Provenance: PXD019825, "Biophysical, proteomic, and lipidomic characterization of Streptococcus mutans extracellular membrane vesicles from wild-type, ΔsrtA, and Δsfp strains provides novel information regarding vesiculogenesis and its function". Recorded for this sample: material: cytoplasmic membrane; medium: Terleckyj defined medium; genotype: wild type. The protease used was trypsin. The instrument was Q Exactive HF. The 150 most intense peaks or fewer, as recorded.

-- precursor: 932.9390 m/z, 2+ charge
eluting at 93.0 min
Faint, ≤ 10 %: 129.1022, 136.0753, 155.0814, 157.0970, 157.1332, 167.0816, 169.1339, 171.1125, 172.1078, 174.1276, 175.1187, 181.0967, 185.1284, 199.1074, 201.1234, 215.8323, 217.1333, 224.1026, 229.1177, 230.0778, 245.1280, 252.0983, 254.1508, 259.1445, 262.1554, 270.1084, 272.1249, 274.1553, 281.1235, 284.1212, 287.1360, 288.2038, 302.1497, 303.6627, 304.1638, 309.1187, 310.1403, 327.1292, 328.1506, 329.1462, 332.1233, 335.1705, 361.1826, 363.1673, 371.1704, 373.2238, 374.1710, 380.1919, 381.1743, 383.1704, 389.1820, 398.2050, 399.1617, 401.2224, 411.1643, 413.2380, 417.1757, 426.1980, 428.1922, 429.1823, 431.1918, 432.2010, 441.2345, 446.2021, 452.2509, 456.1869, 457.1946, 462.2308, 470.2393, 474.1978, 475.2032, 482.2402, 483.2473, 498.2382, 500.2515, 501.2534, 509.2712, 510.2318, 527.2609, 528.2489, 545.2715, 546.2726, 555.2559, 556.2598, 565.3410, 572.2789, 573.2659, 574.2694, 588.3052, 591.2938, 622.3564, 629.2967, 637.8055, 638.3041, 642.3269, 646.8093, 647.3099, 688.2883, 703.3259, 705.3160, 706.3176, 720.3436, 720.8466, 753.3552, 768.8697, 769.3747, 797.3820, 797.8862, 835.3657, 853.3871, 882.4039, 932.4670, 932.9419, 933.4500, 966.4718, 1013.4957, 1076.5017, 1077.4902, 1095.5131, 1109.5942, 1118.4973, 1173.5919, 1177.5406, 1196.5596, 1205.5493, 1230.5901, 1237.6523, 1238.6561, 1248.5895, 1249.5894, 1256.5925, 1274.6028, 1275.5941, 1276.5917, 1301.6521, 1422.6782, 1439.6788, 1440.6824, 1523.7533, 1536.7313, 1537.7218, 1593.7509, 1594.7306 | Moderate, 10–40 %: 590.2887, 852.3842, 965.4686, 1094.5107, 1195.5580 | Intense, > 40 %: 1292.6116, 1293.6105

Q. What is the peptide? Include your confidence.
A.
* VGDGPFPTELFDQTGER	99%

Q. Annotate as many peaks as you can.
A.
| m/z | ion |
|---|---|
| 129.1022 | a2 |
| 155.0814 | int GP |
| 157.0970 | b2 |
| 171.1125 | int PT-CO |
| 175.1187 | y1 |
| 181.0967 | int PT-H2O |
| 199.1074 | int PT |
| 217.1333 | int PF-CO |
| 230.0778 | int GDG |
| 245.1280 | int PF |
| 270.1084 | int DGP |
| 272.1249 | b3 |
| 287.1360 | y2-NH3 |
| 302.1497 | int GPF |
| 310.1403 | int PTE-H2O |
| 327.1292 | int GDGP |
| 328.1506 | int PTE |
| 329.1462 | b4 |
| 361.1826 | y3 |
| 398.2050 | a5 |
| 417.1757 | int DGPF |
| 426.1980 | b5 |
| 441.2345 | int PTEL |
| 462.2308 | y4 |
| 545.2715 | a6 |
| 546.2726 | a6 isotope |
| 555.2559 | b6-H2O |
| 556.2598 | b6-H2O isotope |
| 572.2789 | y5-H2O |
| 573.2659 | b6 |
| 574.2694 | b6 isotope |
| 588.3052 | int PTELF |
| 590.2887 | y5 |
| 591.2938 | y5 isotope |
| 637.8055 | y11-H2O^2 |
| 638.3041 | y11-H2O^2 isotope |
| 646.8093 | y11^2 |
| 647.3099 | y11^2 isotope |
| 688.2883 | y6-NH3 |
| 703.3259 | int PTELFD |
| 705.3160 | y6 |
| 706.3176 | y6 isotope |
| 720.3436 | y12^2 |
| 720.8466 | y12^2 isotope |
| 753.3552 | b8-H2O |
| 768.8697 | y13^2 |
| 769.3747 | y13^2 isotope |
| 797.3820 | y14^2 |
| 797.8862 | y14^2 isotope |
| 835.3657 | y7-NH3 |
| 852.3842 | y7 |
| 853.3871 | y7 isotope |
| 882.4039 | b9-H2O |
| 932.9419 | prec^2 |
| 933.4500 | prec^2 isotope |
| 965.4686 | y8 |
| 966.4718 | y8 isotope |
| 1013.4957 | b10 |
| 1076.5017 | y9-H2O |
| 1077.4902 | y9-NH3 |
| 1094.5107 | y9 |
| 1095.5131 | y9 isotope |
| 1177.5406 | y10-H2O |
| 1195.5580 | y10 |
| 1196.5596 | y10 isotope |
| 1274.6028 | y11-H2O |
| 1292.6116 | y11 |
| 1293.6105 | y11 isotope |
| 1439.6788 | y12 |
| 1440.6824 | y12 isotope |
| 1536.7313 | y13 |
| 1537.7218 | y13 isotope |
| 1593.7509 | y14 |